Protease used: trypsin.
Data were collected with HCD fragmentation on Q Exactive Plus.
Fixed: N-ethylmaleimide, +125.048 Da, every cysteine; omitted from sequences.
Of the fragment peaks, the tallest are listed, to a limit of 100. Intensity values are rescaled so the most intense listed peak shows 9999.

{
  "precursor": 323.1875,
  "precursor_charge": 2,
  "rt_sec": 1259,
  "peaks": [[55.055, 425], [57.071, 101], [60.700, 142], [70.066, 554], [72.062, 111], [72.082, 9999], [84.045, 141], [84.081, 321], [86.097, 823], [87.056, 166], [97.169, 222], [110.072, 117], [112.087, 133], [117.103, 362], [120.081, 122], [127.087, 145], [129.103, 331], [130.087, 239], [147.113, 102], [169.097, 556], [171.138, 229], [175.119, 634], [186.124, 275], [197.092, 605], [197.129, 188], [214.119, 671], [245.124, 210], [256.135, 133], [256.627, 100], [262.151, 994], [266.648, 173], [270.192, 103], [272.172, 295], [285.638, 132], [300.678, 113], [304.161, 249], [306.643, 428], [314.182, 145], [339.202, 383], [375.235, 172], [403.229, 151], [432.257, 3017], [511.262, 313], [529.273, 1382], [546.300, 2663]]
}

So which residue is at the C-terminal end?
It is arginine (R).

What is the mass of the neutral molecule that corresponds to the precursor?
644.360 Da [(m/z − 1.00728) × 2].

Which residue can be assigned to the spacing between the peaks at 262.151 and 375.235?
The spacing comes out at 113.084. That corresponds to leucine or isoleucine (L/I), residue mass 113.084.

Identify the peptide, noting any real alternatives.
AAAGLSR [90%]

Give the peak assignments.
* 86.097 = immonium L/I
* 112.087 = immonium R-NH3
* 175.119 = y1
* 186.124 = a3
* 214.119 = b3
* 245.124 = y2-NH3
* 262.151 = y2
* 314.182 = p-H2O++
* 375.235 = y3
* 432.257 = y4